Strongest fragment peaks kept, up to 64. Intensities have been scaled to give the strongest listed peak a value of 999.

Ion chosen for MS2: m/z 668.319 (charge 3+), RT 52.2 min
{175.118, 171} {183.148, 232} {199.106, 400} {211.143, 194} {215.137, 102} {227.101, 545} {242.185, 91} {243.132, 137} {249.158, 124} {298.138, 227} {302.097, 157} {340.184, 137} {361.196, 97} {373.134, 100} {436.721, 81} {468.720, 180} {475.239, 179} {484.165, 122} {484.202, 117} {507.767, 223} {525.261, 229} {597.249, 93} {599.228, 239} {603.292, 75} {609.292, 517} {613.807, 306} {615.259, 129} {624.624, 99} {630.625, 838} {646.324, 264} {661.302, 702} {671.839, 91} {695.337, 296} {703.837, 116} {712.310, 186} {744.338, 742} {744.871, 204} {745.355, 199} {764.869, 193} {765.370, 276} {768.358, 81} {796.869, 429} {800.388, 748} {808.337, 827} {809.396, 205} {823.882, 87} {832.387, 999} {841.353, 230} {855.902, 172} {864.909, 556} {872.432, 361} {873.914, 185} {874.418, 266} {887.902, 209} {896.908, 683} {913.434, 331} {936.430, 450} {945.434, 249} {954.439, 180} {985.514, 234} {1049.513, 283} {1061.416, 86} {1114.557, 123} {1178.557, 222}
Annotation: y1+ (175.12) | y2+ (361.20) | y3+ (475.24) | y5+ (661.30) | y6+ (808.34) | y7+ (936.43) | y7++ (468.72) | y8+ (1049.51) | y8++ (525.26) | y9+ (1178.56) | y10++ (646.32) | y11++ (703.84) | y12++ (768.36) | y13++ (796.87) | y14++ (832.39) | y15++ (896.91) | y16++ (945.43) | y16+++ (630.63) | b2+ (211.14) | b3+ (340.18) | b7+ (712.31) | b9+ (954.44) | y6-CH4SO+ (744.34) | y7-CH4SO+ (872.43) | y7-CH4SO++ (436.72) | y8-CH4SO+ (985.51) | y9-CH4SO+ (1114.56) | y11-CH4SO++ (671.84) | y13-CH4SO++ (764.87) | y14-CH4SO++ (800.39) | y14-NH3++ (823.88) | y15-CH4SO++ (864.91) | y15-H2O++ (887.90) | y16-CH4SO++ (913.43) | a2+ (183.15) | int PE-CO (199.11) | int LE-CO (215.14) | int PE (227.10) | int LK (242.19) | int LE (243.13) | int PEA (298.14) | int GED (302.10) | int AGED (373.13) | int PEAGE (484.20) | int PEAGED (599.23) | y13-CH4SO++ 13C (765.37)
Sequence: LPEAGEDLELKM(ox)GENWR [99%]
Backbone bonds with an ion: 15 of 16; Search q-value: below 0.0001; Observed mass: 2001.935 Da; Residues the ladder does not order: G13-E14

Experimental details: Digestion: trypsin. Acquired on Orbitrap Fusion Lumos with HCD.